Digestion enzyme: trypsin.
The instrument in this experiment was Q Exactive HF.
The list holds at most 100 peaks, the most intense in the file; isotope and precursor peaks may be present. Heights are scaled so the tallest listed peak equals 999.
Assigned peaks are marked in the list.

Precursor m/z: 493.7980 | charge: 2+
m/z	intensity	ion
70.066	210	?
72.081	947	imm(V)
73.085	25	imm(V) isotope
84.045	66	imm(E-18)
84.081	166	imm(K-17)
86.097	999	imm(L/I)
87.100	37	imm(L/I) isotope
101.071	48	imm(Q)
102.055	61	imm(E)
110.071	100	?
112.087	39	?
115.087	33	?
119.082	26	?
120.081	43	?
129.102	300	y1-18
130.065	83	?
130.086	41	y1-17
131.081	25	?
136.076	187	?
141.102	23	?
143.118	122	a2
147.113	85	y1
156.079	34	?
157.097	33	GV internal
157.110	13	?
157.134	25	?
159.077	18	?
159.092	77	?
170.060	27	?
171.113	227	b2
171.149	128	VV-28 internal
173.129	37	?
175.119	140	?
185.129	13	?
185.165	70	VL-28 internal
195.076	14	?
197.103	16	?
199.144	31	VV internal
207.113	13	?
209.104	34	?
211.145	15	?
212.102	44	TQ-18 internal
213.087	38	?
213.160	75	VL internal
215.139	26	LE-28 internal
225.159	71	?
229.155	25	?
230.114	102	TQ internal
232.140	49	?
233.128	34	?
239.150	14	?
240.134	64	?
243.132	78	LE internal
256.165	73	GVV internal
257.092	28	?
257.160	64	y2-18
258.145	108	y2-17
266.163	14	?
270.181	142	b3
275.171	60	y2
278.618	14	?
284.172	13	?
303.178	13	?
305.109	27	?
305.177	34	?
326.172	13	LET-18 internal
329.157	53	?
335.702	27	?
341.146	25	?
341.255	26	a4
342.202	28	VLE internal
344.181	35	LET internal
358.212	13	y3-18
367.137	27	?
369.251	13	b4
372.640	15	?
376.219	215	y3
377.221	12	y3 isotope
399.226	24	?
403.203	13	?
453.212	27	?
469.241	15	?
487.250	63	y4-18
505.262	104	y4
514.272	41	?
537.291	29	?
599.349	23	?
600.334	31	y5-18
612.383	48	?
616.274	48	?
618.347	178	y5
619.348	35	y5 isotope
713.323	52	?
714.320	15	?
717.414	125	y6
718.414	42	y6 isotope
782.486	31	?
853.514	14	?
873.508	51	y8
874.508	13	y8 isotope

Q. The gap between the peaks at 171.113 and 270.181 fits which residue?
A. gap=99.068; residue=valine (V); residue mass=99.068

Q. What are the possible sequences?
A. LGVVLETQK, probability 99%

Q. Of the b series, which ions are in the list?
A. b2, b3 and b4.

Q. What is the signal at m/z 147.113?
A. The ion at m/z 147.113 is y1, corresponding to the last residue (K), charge 1+.

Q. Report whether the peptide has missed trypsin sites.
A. No missed cleavages.

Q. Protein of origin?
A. Penicillin-binding protein 1A (SAMN04488557_2425, A0A1I7NJG1, Hyphomicrobium facile), residues 377 to 385 (not unique: other genes encoding it, 1).